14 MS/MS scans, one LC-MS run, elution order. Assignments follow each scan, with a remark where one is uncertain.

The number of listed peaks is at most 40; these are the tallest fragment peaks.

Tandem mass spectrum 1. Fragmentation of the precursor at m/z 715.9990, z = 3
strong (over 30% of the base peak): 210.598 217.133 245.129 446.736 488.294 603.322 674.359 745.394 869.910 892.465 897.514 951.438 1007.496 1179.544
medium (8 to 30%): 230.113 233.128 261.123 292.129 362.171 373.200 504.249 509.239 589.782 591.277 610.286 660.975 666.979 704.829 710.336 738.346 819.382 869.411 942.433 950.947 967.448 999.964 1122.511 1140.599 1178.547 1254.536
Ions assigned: 217.133 a2; 230.113 int. TQ; 233.128 int. PY-CO; 245.129 b2; 261.123 int. PY; 362.171 int. PYT; 373.200 y7^2; 446.736 y8^2; 488.294 y4; 504.249 y9^2; 509.239 b4; 591.277 int. PYTTQ; 603.322 y5; 610.286 b5; 666.979 y18^3; 674.359 y6; 704.829 y13^2; 738.346 b6; 745.394 y7; 819.382 y15^2; 869.910 y16^2; 892.465 y8; 942.433 y17-H2O^2; 951.438 y17^2; 967.448 b8; 999.964 y18^2; 1007.496 y9; 1122.511 y10; 1179.544 y11; 1254.536 b11
Sequence: FPYTTQTQGN[Deamidated]N[Deamidated]FAADQRGK [fairly high]
Monoisotopic mass: 2144.9763 Da
Precursor error: -0.5 ppm
Taxon: Synechocystis sp.

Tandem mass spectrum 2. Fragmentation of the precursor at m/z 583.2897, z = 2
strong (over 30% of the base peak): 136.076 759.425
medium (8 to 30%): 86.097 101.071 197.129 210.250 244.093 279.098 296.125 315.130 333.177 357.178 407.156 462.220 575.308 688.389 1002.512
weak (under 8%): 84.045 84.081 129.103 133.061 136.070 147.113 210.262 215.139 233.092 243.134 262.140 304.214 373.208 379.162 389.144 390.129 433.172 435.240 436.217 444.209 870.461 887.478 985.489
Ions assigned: 84.045 Imm-E-H2O; 84.081 Imm-K-NH3; 86.097 Imm-L/I; 101.071 Imm-Q; 129.103 y1-H2O; 136.076 Imm-Y; 147.113 y1; 215.139 int. IE-CO; 243.134 int. IE; 244.093 int. N[Deamidated]Q; 262.140 y2; 279.098 b2; 315.130 int. N[Deamidated]QA; 333.177 y3; 379.162 a3; 389.144 b3-H2O; 390.129 b3-NH3; 407.156 b3; 435.240 y8-H2O^2; 444.209 y4-H2O; 462.220 y4; 575.308 y5; 688.389 y6; 759.425 y7; 870.461 y8-NH3; 887.478 y8; 985.489 y9-NH3; 1002.512 y9
Sequence: YN[Deamidated]QALIEADK [high]
Monoisotopic mass: 1164.5663 Da
Precursor error: -1.2 ppm
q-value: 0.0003
Taxon: Synechocystis sp.

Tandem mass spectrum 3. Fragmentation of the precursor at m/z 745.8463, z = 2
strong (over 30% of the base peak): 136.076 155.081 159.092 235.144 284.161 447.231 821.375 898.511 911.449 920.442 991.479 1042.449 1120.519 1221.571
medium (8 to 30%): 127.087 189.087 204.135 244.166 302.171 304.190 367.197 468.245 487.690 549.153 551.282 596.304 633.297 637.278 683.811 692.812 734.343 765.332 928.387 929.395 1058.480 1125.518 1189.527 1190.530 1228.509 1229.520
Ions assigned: 136.076 Imm-Y; 189.087 b2; 204.135 y2; 284.161 b3-H2O; 302.171 b3; 367.197 y3; 468.245 y4; 596.304 y5; 911.449 y8; 1058.480 y9; 1125.518 y10-CH4SO; 1189.527 y10; 1190.530 y10 M+1
Sequence: TSIMM[Oxidation]N[Deamidated]TVQTYGK [fairly high]
Monoisotopic mass: 1489.6793 Da
Precursor error: -0.8 ppm
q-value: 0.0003
Taxon: Synechocystis sp.

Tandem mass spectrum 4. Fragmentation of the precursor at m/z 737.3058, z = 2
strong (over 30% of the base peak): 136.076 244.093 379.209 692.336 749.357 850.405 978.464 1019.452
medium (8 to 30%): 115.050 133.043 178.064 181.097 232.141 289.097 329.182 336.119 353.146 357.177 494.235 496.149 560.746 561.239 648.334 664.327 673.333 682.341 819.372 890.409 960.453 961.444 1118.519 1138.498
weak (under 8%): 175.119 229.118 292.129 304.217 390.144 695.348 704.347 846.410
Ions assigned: 133.043 Imm-C(cam); 136.076 Imm-Y; 175.119 y1; 232.141 y2; 289.097 int. C[Carbamidomethyl]Q; 336.119 b3; 357.177 int. TGPT; 379.209 y3; 390.144 int. C[Carbamidomethyl]QT; 494.235 y4; 496.149 b4; 560.746 y10-H2O^2; 561.239 y10-NH3^2; 692.336 y6; 749.357 y7; 850.405 y8; 960.453 y9-H2O; 961.444 y9-NH3; 978.464 y9; 1138.498 y10
Sequence: N[Deamidated]GYC[Carbamidomethyl]QTGPTDFGR [fairly high]
Monoisotopic mass: 1472.5990 Da
Precursor error: -1.4 ppm
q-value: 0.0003
Taxon: Synechocystis sp.

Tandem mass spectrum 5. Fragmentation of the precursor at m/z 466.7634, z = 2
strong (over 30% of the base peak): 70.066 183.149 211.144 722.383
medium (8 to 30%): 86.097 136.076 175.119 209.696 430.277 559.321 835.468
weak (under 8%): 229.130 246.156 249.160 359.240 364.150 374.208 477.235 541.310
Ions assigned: 70.066 Imm-P; 86.097 Imm-L/I; 136.076 Imm-Y; 175.119 y1; 183.149 a2; 211.144 b2; 229.130 y2-NH3; 246.156 y2; 359.240 y3; 364.150 int. YEA; 374.208 b3; 430.277 y4; 477.235 int. LYEA; 541.310 y5-H2O; 559.321 y5; 722.383 y6; 835.468 y7
Sequence: PLYEALAR [high]
Monoisotopic mass: 931.5127 Da
Precursor error: -0.5 ppm
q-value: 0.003
Taxon: Synechocystis sp.

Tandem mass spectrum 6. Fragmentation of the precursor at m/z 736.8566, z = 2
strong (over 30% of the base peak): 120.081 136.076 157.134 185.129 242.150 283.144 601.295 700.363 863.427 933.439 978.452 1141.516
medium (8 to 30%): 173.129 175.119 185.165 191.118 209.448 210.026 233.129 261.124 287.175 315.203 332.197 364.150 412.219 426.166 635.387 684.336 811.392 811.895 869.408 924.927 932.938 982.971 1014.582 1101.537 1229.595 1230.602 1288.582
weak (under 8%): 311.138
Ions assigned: 120.081 Imm-F; 136.076 Imm-Y; 157.134 a2; 185.129 b2; 283.144 int. FY-CO; 311.138 int. FY; 315.203 y3; 332.197 b3; 412.219 y4-H2O; 426.166 int. FYD; 601.295 y6; 700.363 y7; 863.427 y8; 978.452 y9; 1141.516 y10; 1288.582 y11
Sequence: LAFYDYVGNS[Formyl]PAK [fairly high]
Monoisotopic mass: 1471.6983 Da
Precursor error: +0.2 ppm
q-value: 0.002
Taxon: Synechocystis sp.

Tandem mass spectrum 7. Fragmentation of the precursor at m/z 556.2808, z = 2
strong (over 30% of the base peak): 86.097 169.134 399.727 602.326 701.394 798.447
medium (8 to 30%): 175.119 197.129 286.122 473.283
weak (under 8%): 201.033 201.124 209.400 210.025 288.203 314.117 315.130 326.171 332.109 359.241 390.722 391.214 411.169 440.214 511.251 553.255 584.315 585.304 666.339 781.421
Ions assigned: 86.097 Imm-L/I; 169.134 int. PV-CO; 175.119 y1; 197.129 int. PV; 201.033 b2; 286.122 a3; 288.203 y2; 314.117 b3; 315.130 int. ENA; 326.171 int. PVE; 359.241 y3; 390.722 y7-H2O^2; 391.214 y7-NH3^2; 399.727 y7^2; 411.169 b4; 440.214 int. PVEN; 473.283 y4; 511.251 int. PVENA; 584.315 y5-H2O; 585.304 y5-NH3; 602.326 y5; 701.394 y6; 781.421 y7-NH3; 798.447 y7
Sequence: C[Pyro-carbamidomethyl]GIPVENAIR [medium]

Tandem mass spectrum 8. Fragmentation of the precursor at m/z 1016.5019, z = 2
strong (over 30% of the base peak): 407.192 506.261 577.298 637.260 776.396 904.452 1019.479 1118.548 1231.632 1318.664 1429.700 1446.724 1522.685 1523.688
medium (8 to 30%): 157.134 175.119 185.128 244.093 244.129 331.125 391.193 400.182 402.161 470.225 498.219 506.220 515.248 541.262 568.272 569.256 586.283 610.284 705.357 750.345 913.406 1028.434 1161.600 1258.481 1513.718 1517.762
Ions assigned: 175.119 y1; 391.193 y3; 506.220 y4; 637.260 y5; 750.345 y6; 913.406 y7; 1028.434 y8; 1522.685 y13-NH3; 1523.688 y13-NH3 M+1
Sequence: AVYRQVLGNDYIMDSER selected as M+3 [fairly high]
Monoisotopic mass: 2027.9735 Da
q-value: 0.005
Taxon: Synechocystis sp.

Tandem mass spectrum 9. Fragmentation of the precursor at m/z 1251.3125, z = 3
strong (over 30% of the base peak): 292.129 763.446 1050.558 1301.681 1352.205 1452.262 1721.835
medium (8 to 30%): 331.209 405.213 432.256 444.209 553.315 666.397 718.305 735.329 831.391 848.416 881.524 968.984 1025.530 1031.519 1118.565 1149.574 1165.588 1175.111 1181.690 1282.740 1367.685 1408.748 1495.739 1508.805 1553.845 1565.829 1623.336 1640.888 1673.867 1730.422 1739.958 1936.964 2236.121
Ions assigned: 292.129 b2; 405.213 b3; 432.256 y4; 444.209 int. LTDN; 553.315 int. PGVIW; 666.397 int. PGVIWI; 718.305 b6-NH3; 735.329 b6; 763.446 y7; 831.391 b7-NH3; 848.416 b7; 968.984 y18^2; 1025.530 y19^2; 1050.558 y10; 1118.565 y20^2; 1149.574 b10; 1165.588 y11; 1175.111 y21^2; 1301.681 y24^2; 1352.205 y25^2; 1367.685 y13; 1408.748 y26^2; 1452.262 y27^2; 1495.739 y14; 1508.805 y28^2; 1565.829 y29^2; 1623.336 y30^2; 1673.867 y31^2; 1721.835 y16; 1730.422 y32^2; 1936.964 y18; 2236.121 y20
Sequence: YQLTDNLSITPGVIWISKPEQTTN[Deamidated]ATDAFIGTVR selected as M+1 [fairly high]
Monoisotopic mass: 3749.9152 Da
Taxon: Synechocystis sp.

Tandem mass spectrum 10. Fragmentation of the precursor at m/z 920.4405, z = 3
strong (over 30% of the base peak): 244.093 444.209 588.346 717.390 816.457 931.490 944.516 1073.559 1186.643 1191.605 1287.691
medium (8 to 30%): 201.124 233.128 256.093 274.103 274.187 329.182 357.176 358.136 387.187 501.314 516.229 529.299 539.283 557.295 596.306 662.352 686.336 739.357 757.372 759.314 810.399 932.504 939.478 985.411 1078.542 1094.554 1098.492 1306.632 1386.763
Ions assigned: 256.093 b3-H2O; 274.103 b3; 358.136 int. NQD; 387.187 b4; 516.229 b5; 596.306 y10^2; 759.314 b7; 931.490 y8; 985.411 b9; 1094.554 y9; 1098.492 b10; 1191.605 y10; 1306.632 y11
Sequence: N[Deamidated]SALEDQPELLNQDPYGEEGWLIK [fairly high]
Monoisotopic mass: 2758.2974 Da
Precursor error: +0.8 ppm
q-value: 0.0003
Taxon: Synechocystis sp.

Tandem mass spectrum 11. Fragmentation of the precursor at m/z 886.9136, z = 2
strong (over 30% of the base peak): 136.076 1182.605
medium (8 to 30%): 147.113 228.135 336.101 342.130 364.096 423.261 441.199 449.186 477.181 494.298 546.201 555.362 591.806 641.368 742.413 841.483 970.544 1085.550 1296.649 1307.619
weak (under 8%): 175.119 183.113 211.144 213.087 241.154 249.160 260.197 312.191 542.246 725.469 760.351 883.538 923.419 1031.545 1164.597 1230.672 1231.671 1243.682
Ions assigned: 136.076 Imm-Y; 147.113 y1; 213.087 int. PD; 228.135 int. IN; 260.197 y2; 336.101 a3; 342.130 int. PDE; 364.096 b3; 423.261 y3; 441.199 int. PDEV; 449.186 a4; 477.181 b4; 494.298 y4; 542.246 int. PDEVT; 591.806 y10^2; 641.368 y5; 742.413 y6; 841.483 y7; 1085.550 y9; 1164.597 y10-H2O; 1182.605 y10; 1296.649 y11
Sequence: C[Pyro-carbamidomethyl]GYINPDEVTFAYLK [medium]

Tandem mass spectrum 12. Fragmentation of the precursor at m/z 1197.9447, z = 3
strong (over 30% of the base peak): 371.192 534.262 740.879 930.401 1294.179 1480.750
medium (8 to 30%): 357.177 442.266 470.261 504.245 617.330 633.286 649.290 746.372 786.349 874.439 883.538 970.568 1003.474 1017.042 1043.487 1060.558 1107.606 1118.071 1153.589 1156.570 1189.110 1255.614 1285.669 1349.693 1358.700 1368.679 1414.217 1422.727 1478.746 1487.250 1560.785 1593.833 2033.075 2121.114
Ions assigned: 371.192 b4; 442.266 a5; 470.261 b5; 504.245 int. VFEQ; 534.262 y5; 617.330 b6; 649.290 y6; 740.879 y14^2; 746.372 b7; 786.349 y7; 874.439 b8; 930.401 y9; 1003.474 b9; 1017.042 y19^2; 1043.487 y10; 1060.558 y20^2; 1118.071 y21^2; 1153.589 y22^2; 1156.570 y11; 1189.110 y23^2; 1285.669 y25-NH3^2; 1294.179 y25^2; 1349.693 y26-H2O^2; 1358.700 y26^2; 1414.217 y27-NH3^2; 1422.727 y27^2; 1478.746 y28-NH3^2; 1480.750 y14; 1487.250 y28^2; 1560.785 y29^2; 1593.833 y15; 2033.075 y19
Sequence: AALDVFEQEPLAADSPLTQLPQVILGSHN[Deamidated]GSNTR selected as M+2 [fairly high]
Monoisotopic mass: 3588.8060 Da
Taxon: Synechocystis sp.

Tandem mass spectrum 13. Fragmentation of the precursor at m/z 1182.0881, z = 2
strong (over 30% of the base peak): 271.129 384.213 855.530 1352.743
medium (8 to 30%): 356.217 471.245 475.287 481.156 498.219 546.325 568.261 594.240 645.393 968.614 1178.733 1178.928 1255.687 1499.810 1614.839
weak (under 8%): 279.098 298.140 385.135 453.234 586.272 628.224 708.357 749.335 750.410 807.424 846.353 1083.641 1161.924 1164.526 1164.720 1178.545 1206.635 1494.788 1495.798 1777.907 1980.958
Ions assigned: 271.129 b2; 279.098 int. DY; 356.217 a3; 384.213 b3; 385.135 int. PGDD; 453.234 b4-H2O; 471.245 b4; 475.287 y5; 481.156 int. SDYD; 498.219 int. PGDDI; 546.325 y6; 568.261 b5-H2O; 586.272 b5; 645.393 y7; 749.335 b6; 750.410 y15^2; 846.353 b7-H2O; 855.530 y9; 968.614 y10; 1083.641 y11; 1255.687 y13; 1352.743 y14; 1499.810 y15; 1614.839 y16; 1777.907 y17
Sequence: [Formyl]-ELLSDYDFPGDDIPIVAGSALK [fairly high]
Monoisotopic mass: 2362.1580 Da
Precursor error: +1.5 ppm
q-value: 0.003
Taxon: Synechocystis sp.

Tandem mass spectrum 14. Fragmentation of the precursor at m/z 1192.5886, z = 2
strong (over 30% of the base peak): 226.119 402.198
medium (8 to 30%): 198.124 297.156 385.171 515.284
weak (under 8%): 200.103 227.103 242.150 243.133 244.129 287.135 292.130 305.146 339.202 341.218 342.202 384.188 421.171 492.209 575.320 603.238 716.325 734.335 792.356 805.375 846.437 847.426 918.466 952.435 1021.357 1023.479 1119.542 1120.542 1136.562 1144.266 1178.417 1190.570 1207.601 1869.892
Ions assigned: 198.124 int. PQ-CO; 200.103 int. QA; 226.119 int. PQ; 242.150 b2; 287.135 y3-H2O; 292.130 int. QY; 297.156 int. PQA; 305.146 y3; 339.202 int. LPQ; 341.218 int. LNL; 384.188 y4-H2O; 385.171 y4-NH3; 402.198 y4; 421.171 int. QYQ[Deamidated]; 515.284 y5; 716.325 b6-H2O; 734.335 b6; 847.426 b7; 918.466 b8; 1869.892 b16
Sequence: IQYQ[Deamidated]EALADFDSFLNLLPQAS [low]; else IQ[Deamidated]YQEALADFDSFLNLLPQAS [very low]
The fragments leave the site open.
Taxon: Synechocystis sp.

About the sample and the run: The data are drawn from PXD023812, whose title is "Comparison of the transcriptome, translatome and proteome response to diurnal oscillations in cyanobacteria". The origin of the sample is Synechocystis sp. PCC 6803 substr. GT-I. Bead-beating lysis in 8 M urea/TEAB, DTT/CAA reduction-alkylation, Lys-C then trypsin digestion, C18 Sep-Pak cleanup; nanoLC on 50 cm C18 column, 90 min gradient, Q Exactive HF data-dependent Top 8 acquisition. Digestion of the proteins employed trypsin. The measurements used Q Exactive HF as the mass spectrometer and HCD for fragmentation.